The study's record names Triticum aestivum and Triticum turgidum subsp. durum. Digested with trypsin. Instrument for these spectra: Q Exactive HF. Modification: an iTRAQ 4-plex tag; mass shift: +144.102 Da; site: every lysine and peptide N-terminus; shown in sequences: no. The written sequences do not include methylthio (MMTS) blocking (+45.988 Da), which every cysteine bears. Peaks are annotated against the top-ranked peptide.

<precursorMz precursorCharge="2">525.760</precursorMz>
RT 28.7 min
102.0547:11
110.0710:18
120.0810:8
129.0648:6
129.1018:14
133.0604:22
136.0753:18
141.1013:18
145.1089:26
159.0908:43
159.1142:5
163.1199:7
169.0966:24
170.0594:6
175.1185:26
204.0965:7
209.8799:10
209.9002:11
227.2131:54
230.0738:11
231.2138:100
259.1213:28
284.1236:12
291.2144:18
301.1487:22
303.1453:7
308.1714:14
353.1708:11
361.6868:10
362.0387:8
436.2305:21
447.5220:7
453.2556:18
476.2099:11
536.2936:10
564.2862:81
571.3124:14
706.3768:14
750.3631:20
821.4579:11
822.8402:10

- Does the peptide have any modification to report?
  No.

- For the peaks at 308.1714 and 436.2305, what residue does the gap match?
  It works out to 128.0591, which fits glutamine (Q) (residue mass 128.0586).

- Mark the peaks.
  y1 +N at 133.0604, y2 +A at 204.0965, y3 +P at 301.1487, b1 +Y at 308.1714, b2 +Q at 436.2305, b3 +Q at 564.2862, b4 +W at 750.3631, y3-17 at 284.1236, a3 at 536.2936, immonium Y at 136.0753, immonium W at 159.0908, cleaved tag at 145.1089

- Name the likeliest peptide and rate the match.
  YQQWPAN
Confidence: 0.98

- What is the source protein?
  Bifunctional inhibitor/plant lipid transfer protein/seed storage helical domain-containing protein (TRITD_1Av1G019530, A0A9R0PW14, Triticum turgidum), residues 37 to 43 (not unique: other genes encoding it, 12).

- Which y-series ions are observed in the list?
  y1, y2 and y3.

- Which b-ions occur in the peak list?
  b1, b2, b3 and b4.